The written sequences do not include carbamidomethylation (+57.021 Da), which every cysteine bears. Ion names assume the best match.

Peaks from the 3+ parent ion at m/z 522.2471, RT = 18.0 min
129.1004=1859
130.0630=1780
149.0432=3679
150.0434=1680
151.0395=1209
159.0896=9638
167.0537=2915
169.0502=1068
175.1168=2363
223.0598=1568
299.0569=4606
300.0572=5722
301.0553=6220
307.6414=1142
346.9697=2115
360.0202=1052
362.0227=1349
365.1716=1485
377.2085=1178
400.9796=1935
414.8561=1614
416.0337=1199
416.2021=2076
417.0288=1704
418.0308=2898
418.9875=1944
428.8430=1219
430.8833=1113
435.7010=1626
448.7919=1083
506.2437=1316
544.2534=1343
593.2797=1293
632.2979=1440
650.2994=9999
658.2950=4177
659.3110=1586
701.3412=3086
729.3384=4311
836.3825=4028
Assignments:
159.0896  imm(W)
175.1168  y1
365.1716  b6^2
377.2085  y3
416.2021  b3
506.2437  y4
544.2534  b4
593.2797  y5
632.2979  y6-H2O
650.2994  y6
658.2950  b5
701.3412  a6
729.3384  b6
836.3825  y7
Possible peptides: {"RVCQNAWGSETTR": 0.99}
Share of listed intensity explained: 46%
Backbone bonds with an ion: 9 of 12
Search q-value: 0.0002
Observed mass: 1563.719 Da

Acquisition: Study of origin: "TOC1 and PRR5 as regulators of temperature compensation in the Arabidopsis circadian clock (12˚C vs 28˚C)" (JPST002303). The specimen is from Arabidopsis thaliana. The proteins underwent trypsin digestion. Instrument used: Orbitrap Exploris 480. Fragmentation used: HCD.